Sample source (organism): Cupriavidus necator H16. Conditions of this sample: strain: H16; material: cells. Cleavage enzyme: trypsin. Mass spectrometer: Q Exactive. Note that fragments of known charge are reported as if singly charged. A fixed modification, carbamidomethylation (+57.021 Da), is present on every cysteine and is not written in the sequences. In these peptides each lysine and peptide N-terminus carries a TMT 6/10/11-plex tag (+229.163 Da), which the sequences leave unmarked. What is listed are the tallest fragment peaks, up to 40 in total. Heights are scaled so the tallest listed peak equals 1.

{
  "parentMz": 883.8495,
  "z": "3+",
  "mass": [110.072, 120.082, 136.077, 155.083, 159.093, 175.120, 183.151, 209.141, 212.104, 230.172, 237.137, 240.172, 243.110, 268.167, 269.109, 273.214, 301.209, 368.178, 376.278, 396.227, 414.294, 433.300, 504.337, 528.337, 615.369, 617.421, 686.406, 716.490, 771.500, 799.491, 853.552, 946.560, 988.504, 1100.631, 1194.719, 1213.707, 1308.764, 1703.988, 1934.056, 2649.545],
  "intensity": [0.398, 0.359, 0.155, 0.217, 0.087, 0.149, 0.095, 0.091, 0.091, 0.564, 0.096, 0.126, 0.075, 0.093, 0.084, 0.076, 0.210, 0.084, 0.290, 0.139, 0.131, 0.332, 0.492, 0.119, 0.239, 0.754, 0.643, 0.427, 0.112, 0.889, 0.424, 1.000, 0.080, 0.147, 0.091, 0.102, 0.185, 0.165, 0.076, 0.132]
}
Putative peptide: AINSAIFPGIQGGPLMHVIAGK (prob. 0.99)
PTMs: only the fixed ones
Calculated mass: 2648.5242 Da
Bond coverage: 16 of 21
From protein: Serine hydroxymethyltransferase (glyA, Q0K7W0)
Position in protein: 249-270
Measured neutral mass: 2648.527 Da
Residues whose order the peaks leave open: P8-G9, I10-Q11, P14-M16
Peak assignments:
y(1) 376.278
y(2) 433.300
y(3) 504.337
y(4) 617.421
y(5) 716.490
y(6) 853.552
y(9) 1194.719
y(11) 1308.764
y(15) 1703.988
b(1) 301.209
b(2) 414.294
b(3) 528.337
b(4) 615.369
b(5) 686.406
b(6) 799.491
b(7) 946.560
b(9) 1100.631
b(17) 1934.056
a(1) 273.214
a(6) 771.500
parent 2649.545
internal PG 155.083
internal HV-CO 209.141
internal GGP 212.104
internal HV 237.137
internal QGG 243.110
internal PGI 268.167
internal MH 269.109
internal MHV 368.178
internal PGIQ 396.227
H immonium 110.072
F immonium 120.082
cleaved tag 230.172